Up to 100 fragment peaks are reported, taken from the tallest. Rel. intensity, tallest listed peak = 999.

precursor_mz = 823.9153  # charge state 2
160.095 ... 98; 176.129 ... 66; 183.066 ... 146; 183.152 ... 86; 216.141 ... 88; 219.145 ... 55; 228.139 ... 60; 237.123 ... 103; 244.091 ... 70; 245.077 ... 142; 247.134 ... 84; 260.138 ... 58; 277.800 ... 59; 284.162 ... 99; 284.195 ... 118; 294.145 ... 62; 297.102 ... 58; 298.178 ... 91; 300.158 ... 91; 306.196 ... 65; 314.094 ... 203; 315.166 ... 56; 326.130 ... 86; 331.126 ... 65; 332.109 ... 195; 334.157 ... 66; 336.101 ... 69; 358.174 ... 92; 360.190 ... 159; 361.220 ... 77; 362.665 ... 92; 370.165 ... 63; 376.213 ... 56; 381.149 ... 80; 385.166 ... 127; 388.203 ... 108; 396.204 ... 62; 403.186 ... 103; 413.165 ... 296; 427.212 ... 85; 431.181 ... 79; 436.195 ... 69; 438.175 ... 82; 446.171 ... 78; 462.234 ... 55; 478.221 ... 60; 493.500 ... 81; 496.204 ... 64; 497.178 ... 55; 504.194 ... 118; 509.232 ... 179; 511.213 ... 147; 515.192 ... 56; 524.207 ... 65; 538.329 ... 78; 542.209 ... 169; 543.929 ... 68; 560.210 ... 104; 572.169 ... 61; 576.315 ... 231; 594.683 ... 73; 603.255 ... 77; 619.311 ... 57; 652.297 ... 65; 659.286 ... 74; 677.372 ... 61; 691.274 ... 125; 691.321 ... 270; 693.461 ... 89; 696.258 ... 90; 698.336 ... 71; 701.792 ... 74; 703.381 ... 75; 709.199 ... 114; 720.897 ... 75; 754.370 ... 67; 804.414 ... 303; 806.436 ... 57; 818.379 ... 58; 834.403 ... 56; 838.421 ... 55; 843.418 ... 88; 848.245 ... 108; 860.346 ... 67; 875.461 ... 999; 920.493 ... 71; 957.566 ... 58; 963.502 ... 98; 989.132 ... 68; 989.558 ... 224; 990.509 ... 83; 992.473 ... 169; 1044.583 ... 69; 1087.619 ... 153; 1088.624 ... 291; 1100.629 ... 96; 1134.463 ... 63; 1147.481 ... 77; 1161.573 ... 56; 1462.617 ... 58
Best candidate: EDSVEVLAIDNTSVR [99%]
Mods: none; Monoisotopic mass: 1645.8159 Da; Precursor error: +0.1 ppm; Share of listed intensity explained: 33%; Protein match: Methylmalonyl-CoA mutase, mitochondrial (Mmut, D3ZKG1); Position in protein: 580-594; Taxon: Rattus norvegicus; Precursor neutral mass: 1645.816 Da; Residues whose order the peaks leave open: E1-D2, I9-D10, N11-T12, S13-R15
Matched peaks: b2 (245.08), int(VLA) (284.20), int(AID) (300.16), b3-H2O (314.09), int(DNT) (331.13), b3 (332.11), y3 (361.22), a4 (403.19), b4-H2O (413.17), b4 (431.18), b5-H2O (542.21), b5 (560.21), y5 (576.32), b6 (659.29), b7-H2O (754.37), y7 (804.41), b8 (843.42), y8 (875.46), y10 (1087.62)

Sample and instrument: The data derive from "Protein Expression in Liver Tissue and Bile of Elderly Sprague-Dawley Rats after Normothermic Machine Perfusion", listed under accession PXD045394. The sample was prepared from Rattus norvegicus. Experimental condition: strain: Sprague-Dawley; material: liver tissue. Digestion of the proteins employed trypsin. Which instrument? impact II.